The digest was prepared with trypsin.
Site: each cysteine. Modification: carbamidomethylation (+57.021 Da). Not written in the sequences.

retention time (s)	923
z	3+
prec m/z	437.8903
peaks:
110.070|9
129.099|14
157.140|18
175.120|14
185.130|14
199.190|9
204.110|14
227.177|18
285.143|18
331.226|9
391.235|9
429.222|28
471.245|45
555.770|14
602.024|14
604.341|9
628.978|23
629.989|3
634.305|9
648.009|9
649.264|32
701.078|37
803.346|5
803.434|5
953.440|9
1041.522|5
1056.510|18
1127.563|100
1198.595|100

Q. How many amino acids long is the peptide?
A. 11 amino acid residues.

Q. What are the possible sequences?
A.
  LAADCAHELRR, very high

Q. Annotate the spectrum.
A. {"1127.563": "y9+", "1198.595": "y10+", "471.245": "y7++", "1056.510": "y8+", "157.140": "a2+", "175.120": "y1+", "185.130": "b2+", "555.770": "y9-NH3++", "110.070": "Imm-H", "331.226": "y2+", "391.235": "y6++"}

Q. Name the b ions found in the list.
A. b2.

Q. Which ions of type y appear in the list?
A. y1, y2, y6, y7, y8, y9 and y10.